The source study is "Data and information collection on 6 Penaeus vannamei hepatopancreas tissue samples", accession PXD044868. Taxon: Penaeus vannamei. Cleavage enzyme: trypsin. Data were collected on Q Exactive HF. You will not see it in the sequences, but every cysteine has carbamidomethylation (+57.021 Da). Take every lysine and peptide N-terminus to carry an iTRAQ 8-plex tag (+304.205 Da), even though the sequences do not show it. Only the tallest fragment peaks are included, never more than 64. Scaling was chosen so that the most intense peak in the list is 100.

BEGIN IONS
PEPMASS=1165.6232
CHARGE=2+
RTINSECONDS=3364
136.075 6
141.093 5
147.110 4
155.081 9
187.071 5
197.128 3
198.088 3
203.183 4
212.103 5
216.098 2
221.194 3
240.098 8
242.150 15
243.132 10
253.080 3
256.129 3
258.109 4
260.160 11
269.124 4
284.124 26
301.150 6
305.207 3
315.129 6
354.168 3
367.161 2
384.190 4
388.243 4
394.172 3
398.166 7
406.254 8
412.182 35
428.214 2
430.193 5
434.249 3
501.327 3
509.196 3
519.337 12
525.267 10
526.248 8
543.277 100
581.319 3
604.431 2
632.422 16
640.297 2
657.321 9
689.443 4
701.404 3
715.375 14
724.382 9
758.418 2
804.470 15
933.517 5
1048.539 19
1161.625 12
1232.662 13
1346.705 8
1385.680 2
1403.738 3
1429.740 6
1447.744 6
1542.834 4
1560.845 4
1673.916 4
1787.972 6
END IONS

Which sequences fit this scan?
#1 TLLGDEDLANTILNPGEQL [firm]

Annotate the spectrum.
- 260.160: y2
- 543.277: y5
- 657.321: y6
- 406.254: b1
- 519.337: b2
- 632.422: b3
- 689.443: b4
- 804.470: b5
- 933.517: b6
- 1048.539: b7
- 1161.625: b8
- 1232.662: b9
- 1346.705: b10
- 1447.744: b11
- 1560.845: b12
- 1673.916: b13
- 1787.972: b14
- 242.150: y2-H2O
- 243.132: y2-NH3
- 428.214: y4-H2O
- 525.267: y5-H2O
- 526.248: y5-NH3
- 640.297: y6-NH3
- 501.327: b2-H2O
- 1429.740: b11-H2O
- 1542.834: b12-H2O
- 604.431: a3
- 155.081: int PG
- 187.071: int GE
- 198.088: int NT-H2O
- 212.103: int NP
- 216.098: int NT
- 240.098: int EQ-H2O
- 258.109: int EQ
- 269.124: int NPG
- 284.124: int PGE
- 315.129: int GEQ
- 398.166: int NPGE
- 412.182: int PGEQ

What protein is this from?
Deoxyribonuclease I (B8YN15), residues 208 to 226.

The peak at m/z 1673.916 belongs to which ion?
The peak at m/z 1673.916 belongs to b13, i.e. the first 13 residues (TLLGDEDLANTIL), charge 1+.

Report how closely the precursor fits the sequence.
Theory gives m/z 1165.6233; the error is then -0.1 ppm.

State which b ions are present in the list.
b1, b2, b3, b4, b5, b6, b7, b8, b9, b10, b11, b12, b13 and b14.